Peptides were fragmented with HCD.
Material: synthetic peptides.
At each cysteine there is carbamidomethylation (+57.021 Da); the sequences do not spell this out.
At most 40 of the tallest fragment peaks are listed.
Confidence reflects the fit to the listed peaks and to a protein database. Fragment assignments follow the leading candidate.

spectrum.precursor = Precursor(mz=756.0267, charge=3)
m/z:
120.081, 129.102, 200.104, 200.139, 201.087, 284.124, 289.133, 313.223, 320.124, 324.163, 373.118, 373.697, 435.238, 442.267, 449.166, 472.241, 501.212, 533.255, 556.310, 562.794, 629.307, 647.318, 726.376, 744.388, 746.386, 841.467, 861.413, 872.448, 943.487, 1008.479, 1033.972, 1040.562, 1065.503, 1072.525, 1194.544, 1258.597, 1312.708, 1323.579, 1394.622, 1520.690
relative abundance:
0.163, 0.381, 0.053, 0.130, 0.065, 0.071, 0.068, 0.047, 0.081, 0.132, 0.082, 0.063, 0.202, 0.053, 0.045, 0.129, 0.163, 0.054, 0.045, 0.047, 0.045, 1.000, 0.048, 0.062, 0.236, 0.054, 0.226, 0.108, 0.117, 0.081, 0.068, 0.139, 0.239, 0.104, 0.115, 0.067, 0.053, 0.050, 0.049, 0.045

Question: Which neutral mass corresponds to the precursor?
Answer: The m/z less the proton mass (1.00728), all multiplied by 3, is 2265.058 Da.

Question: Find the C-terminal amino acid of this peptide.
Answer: Lysine [K].

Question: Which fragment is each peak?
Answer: {"y3": 435.238, "y5": 647.318, "y5^2+": 324.163, "y6": 746.386, "y6^2+": 373.697, "y7": 861.413, "y8": 1008.479, "y9": 1065.503, "y9^2+": 533.255, "y10": 1194.544, "y11": 1323.579, "y12": 1394.622, "y18^2+": 1033.972, "b2": 200.139, "b3": 313.223, "b4": 442.267, "b5": 556.310, "b7": 744.388, "b8": 872.448, "b9": 943.487, "b9^2+": 472.241, "b10": 1072.525, "b12": 1258.597, "b14": 1520.690, "y1-H2O": 129.102, "y5-H2O": 629.307, "b7-H2O": 726.376, "internal-QA": 200.104, "internal-AE": 201.087, "internal-CK": 289.133, "internal-GFD": 320.124, "internal-PDC": 373.118, "internal-EGFD": 449.166, "internal-PDCK": 501.212, "imm F": 120.081}

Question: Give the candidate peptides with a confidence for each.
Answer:
* AKLENSTQAEEGFDVPDCKK | confident

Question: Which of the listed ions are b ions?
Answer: b2, b3, b4, b5, b7, b8, b9, b10, b12 and b14.

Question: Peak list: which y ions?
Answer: y3, y5, y6, y7, y8, y9, y10, y11, y12 and y18.